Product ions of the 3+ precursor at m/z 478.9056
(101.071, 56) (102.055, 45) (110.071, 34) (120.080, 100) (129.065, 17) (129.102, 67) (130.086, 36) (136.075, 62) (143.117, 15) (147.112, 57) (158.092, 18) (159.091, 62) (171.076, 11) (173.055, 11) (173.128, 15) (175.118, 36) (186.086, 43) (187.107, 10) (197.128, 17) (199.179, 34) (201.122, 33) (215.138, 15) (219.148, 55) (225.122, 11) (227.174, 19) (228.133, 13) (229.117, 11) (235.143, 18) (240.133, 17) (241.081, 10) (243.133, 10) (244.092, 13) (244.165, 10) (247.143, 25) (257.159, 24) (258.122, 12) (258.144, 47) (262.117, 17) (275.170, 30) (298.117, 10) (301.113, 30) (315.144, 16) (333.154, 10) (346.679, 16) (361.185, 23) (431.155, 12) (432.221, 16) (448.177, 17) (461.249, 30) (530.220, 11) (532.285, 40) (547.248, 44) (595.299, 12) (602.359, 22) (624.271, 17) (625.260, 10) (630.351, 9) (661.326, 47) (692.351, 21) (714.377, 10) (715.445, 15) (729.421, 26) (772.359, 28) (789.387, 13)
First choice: VFNADVQEAWQK
Assignment confidence: almost certain, 99%
Mods: none
Chemical formula: C65H95N17O20
Matched intensity: 62%
Bonds covered: 10 of 11
Precursor neutral mass: 1433.695 Da
Identified fragments:
- 101.071: imm Q
- 102.055: imm E
- 120.080: imm F
- 129.102: y1-H2O
- 130.086: y1-NH3
- 147.112: y1
- 158.092: internal-NA-CO
- 159.091: imm W
- 186.086: internal-NA
- 219.148: a2
- 228.133: internal-VQ
- 247.143: b2
- 257.159: y2-H2O
- 258.122: internal-AW
- 258.144: y2-NH3
- 262.117: internal-FN
- 275.170: y2
- 301.113: internal-NAD
- 315.144: internal-WQ
- 333.154: internal-FNA
- 361.185: b3
- 432.221: b4
- 461.249: y3
- 530.220: b5-NH3
- 532.285: y4
- 547.248: b5
- 661.326: y5
- 772.359: y6-NH3
- 789.387: y6

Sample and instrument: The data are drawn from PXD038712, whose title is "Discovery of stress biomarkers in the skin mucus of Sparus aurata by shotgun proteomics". Material from Sparus aurata was analysed. Sample conditions: material: skin mucus; treatment: hypoxia. Protein cleavage by trypsin. Spectrometer: Q Exactive.